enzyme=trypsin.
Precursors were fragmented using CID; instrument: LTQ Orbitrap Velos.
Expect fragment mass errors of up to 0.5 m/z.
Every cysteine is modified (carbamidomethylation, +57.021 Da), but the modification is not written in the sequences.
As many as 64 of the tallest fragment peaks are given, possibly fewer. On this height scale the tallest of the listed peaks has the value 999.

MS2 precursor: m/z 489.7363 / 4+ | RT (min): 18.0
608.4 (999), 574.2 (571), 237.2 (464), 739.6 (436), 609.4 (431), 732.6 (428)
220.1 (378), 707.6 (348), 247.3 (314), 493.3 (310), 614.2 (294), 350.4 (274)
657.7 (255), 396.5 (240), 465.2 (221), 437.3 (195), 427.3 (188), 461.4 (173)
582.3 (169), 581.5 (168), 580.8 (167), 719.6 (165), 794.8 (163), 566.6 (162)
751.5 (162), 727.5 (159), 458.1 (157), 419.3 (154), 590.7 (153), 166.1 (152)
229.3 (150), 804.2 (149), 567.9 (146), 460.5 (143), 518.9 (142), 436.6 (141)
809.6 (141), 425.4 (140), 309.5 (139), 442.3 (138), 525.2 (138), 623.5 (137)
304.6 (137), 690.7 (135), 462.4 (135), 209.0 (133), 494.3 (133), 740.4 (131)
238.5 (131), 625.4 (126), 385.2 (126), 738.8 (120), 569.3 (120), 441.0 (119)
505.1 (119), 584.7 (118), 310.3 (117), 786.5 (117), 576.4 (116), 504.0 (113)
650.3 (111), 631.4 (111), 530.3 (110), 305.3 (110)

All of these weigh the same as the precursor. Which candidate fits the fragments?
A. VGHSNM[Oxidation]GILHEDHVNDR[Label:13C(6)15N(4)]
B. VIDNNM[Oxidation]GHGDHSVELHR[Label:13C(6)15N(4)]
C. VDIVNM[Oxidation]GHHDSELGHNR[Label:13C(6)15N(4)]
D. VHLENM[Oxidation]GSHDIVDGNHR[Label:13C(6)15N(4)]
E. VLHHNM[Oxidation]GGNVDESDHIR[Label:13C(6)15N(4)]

D fits best. Matched ions (b and y): 4 for A, 5 for B, 7 for C, 15 for D and 5 for E.

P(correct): 0.99
Labelled peaks:
608.4	y5
574.2	y15^3+
237.2	b2
739.6	y13^2+
609.4	y5 isotope
732.6	b13^2+
707.6	y6
247.3	y4^2+
493.3	y4
350.4	b3
461.4	b4-18
804.2	y14^2+
494.3	y4 isotope
625.4	b11^2+